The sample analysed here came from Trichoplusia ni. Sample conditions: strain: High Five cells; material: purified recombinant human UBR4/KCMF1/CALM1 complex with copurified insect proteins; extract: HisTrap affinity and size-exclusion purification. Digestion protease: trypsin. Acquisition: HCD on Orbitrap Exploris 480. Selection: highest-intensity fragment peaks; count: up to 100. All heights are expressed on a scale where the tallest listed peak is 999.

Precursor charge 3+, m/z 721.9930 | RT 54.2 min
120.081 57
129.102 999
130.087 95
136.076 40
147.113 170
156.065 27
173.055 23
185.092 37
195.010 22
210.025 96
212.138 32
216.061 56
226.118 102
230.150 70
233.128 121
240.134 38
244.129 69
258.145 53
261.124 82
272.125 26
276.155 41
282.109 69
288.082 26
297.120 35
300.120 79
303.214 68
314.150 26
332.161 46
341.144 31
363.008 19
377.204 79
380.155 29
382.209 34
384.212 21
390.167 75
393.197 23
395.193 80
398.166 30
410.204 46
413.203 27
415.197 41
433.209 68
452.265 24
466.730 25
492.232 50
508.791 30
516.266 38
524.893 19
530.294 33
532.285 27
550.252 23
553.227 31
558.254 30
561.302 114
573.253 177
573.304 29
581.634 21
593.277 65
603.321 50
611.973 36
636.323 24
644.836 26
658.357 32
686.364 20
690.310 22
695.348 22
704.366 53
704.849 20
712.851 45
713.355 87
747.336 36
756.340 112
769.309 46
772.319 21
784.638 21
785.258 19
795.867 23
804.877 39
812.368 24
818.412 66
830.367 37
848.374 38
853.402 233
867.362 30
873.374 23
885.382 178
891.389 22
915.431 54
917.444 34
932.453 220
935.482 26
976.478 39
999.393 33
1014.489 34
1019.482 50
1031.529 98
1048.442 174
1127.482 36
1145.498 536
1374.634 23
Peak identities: y1 (147.113), y2 (276.155), y3 (377.204), y4 (492.232), y5 (593.277), y6 (756.340), y7 (885.382), y8 (1048.442), y9 (1145.498), y9++ (573.253), y11 (1374.634), y13++ (804.877), y14++ (853.402), y15++ (917.444), b2 (216.061), b8 (891.389), b9 (1019.482), y1-H2O (129.102), y1-NH3 (130.087), y2-H2O (258.145), y9-H2O (1127.482), y13-H2O++ (795.867), b7-H2O (772.319), b8-H2O (873.374), b10-NH3++ (550.252), internal-PSF-H2O (314.150), internal-PSF (332.161), internal-PYE (390.167), internal-PSFT (433.209), internal-PYEY (553.227), internal-PSFTK (561.302), internal-PSFTKP (658.357), internal-PYEYTD (769.309), Imm-F (120.081), Imm-Y (136.076)
Suggested sequence: (+43.01)-GDDKPSFTKPYEYTDTEK (prob. 0.80)
Precursor neutral mass: 2162.957 Da